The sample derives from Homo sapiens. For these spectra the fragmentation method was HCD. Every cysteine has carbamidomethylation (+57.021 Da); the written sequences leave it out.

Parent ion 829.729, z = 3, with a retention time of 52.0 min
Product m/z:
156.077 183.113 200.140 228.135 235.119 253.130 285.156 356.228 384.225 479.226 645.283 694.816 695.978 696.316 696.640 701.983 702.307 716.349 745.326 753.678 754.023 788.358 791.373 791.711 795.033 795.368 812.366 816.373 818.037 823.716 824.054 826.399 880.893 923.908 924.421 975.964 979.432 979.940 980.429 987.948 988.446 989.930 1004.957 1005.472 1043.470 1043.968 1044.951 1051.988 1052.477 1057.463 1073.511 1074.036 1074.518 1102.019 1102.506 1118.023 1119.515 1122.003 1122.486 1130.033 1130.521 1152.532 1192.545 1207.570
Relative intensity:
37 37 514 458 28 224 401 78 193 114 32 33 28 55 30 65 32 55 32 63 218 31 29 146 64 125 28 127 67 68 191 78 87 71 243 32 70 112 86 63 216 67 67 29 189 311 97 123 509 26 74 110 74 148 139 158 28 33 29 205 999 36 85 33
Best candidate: NLGVQQSQ(deam)GWVHYMIHEPEPH - toss-up, 60% or NLGVQQSQGWVHYMIHEPEPH isolated at M+1 - long shot, 20% or NLGVQQ(deam)SQGWVHYMIHEPEPH - long shot, 5% or another sequence or form - long shot, 15%
Assigned peaks for the leading candidate:
  156.077 y1
  253.130 y2
  479.226 y4
  745.326 y6
  1152.532 y9
  645.283 y10²⁺
  694.816 y11²⁺
  816.373 y13²⁺
  880.893 y14²⁺
  924.421 y15²⁺
  988.446 y16²⁺
  1052.477 y17²⁺
  1102.019 y18²⁺
  1130.521 y19²⁺
  791.711 y20³⁺
  228.135 b2
  285.156 b3
  384.225 b4
  1004.957 b17²⁺
  1118.023 b19²⁺
  235.119 y2-H2O
  979.432 y16-H2O²⁺
  979.940 y16-NH3²⁺
  1043.470 y17-H2O²⁺
  1043.968 y17-NH3²⁺
  1122.003 y19-NH3²⁺
  200.140 a2
  356.228 a4
  823.716 prec-H2O³⁺
  824.054 prec-NH3³⁺